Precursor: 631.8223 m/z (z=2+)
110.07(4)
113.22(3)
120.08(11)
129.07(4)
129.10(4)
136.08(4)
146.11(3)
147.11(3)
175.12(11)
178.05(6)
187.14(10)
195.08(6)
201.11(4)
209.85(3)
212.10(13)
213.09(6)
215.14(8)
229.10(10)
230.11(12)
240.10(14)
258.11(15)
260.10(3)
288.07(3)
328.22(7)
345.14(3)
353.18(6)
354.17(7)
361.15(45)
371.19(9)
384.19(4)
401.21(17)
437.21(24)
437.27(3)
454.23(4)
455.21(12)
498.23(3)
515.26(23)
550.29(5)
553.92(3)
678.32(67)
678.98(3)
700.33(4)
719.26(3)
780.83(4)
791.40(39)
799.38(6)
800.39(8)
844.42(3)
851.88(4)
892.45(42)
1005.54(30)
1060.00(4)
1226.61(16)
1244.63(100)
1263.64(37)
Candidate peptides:
#1 QELTLYNPER - 0.99
Modified residues: none
Chemical formula: C55H87N15O19
Calculated mass: 1261.6303 Da
Cleavages seen: 7 of 9
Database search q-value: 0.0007
Species: Homo sapiens
Observed mass: 1261.630 Da
Specificity: one end was not made by the enzyme
Fragment ions:
110.07(4) <unassigned>
113.22(3) <unassigned>
120.08(11) <unassigned>
129.07(4) <unassigned>
129.10(4) <unassigned>
136.08(4) <imm(Y)>
146.11(3) <unassigned>
147.11(3) <unassigned>
175.12(11) <y1>
178.05(6) <unassigned>
187.14(10) <internal LT-CO>
195.08(6) <unassigned>
201.11(4) <unassigned>
209.85(3) <unassigned>
212.10(13) <internal NP>
213.09(6) <unassigned>
215.14(8) <internal LT>
229.10(10) <unassigned>
230.11(12) <a2>
240.10(14) <b2-H2O>
258.11(15) <b2>
260.10(3) <unassigned>
288.07(3) <unassigned>
328.22(7) <internal LTL>
345.14(3) <unassigned>
353.18(6) <b3-H2O>
354.17(7) <b3-NH3>
361.15(45) <unassigned>
371.19(9) <b3>
384.19(4) <y3-NH3>
401.21(17) <y3>
437.21(24) <unassigned>
437.27(3) <unassigned>
454.23(4) <b4-H2O>
455.21(12) <b4-NH3>
498.23(3) <y4-NH3>
515.26(23) <y4>
550.29(5) <unassigned>
553.92(3) <unassigned>
678.32(67) <y5>
678.98(3) <unassigned>
700.33(4) <unassigned>
719.26(3) <unassigned>
780.83(4) <unassigned>
791.40(39) <y6>
799.38(6) <unassigned>
800.39(8) <unassigned>
844.42(3) <b7-H2O>
851.88(4) <unassigned>
892.45(42) <y7>
1005.54(30) <y8>
1060.00(4) <unassigned>
1226.61(16) <unassigned>
1244.63(100) <unassigned>
1263.64(37) <unassigned>

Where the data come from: The sample derives from Homo sapiens. The sample: strain: HEK293T; material: cell lysate immunoprecipitate; genotype: overexpression of tagged ZMYND8, ubiquitin and SPOP. The digestion used trypsin. Mass spectrometer: LTQ Orbitrap Elite. Note that fragments of known charge are reported as if singly charged.